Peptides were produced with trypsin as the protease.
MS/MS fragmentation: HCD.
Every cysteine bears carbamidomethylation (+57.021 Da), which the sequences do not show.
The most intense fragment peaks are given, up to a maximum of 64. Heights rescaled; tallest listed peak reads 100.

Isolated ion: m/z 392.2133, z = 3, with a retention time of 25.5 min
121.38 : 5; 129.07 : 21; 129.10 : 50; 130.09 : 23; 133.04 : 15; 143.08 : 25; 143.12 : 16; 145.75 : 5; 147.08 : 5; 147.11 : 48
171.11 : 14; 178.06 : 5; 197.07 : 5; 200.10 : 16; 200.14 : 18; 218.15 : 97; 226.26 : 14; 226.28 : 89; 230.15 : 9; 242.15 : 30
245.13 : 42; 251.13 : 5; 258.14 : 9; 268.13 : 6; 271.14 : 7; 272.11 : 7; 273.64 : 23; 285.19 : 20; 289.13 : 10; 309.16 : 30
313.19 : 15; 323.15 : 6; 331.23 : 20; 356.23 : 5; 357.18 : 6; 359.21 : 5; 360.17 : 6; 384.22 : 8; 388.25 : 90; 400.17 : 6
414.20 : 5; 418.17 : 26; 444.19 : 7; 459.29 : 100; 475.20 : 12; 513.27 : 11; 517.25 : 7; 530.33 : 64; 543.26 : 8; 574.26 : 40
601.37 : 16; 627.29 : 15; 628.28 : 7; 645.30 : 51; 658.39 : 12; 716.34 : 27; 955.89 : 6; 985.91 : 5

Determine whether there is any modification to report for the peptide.
Nope.

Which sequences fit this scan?
CKEVGAAAGIAK
How sure: very strong, 99%

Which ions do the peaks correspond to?
129.07 = int. GA | 129.10 = y(1)-H2O+ | 130.09 = y(1)-NH3+ | 133.04 = a(1)+ | 143.08 = int. AA | 143.12 = int. GI-CO | 147.11 = y(1)+ | 171.11 = int. GI | 200.10 = int. GAA | 200.14 = y(2)-H2O+ | 218.15 = y(2)+ | 230.15 = y(5)++ | 242.15 = int. AGI | 271.14 = int. GAAA | 272.11 = b(2)-NH3+ | 289.13 = b(2)+ | 313.19 = int. AAGI | 323.15 = b(6)++ | 331.23 = y(3)+ | 357.18 = int. EVGA | 388.25 = y(4)+ | 400.17 = b(3)-H2O+ | 418.17 = b(3)+ | 459.29 = y(5)+ | 517.25 = b(4)+ | 530.33 = y(6)+ | 574.26 = b(5)+ | 601.37 = y(7)+ | 627.29 = b(6)-H2O+ | 628.28 = b(6)-NH3+ | 645.30 = b(6)+ | 658.39 = y(8)+ | 716.34 = b(7)+

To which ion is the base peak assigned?
m/z 459.29 represents y(5)+, namely the last 5 residues (AGIAK), charge 1+.

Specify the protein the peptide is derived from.
TROVE domain-containing protein (CHLRE_17g726850v5, A0A2K3CQP7, Chlamydomonas reinhardtii), residues 151 to 162.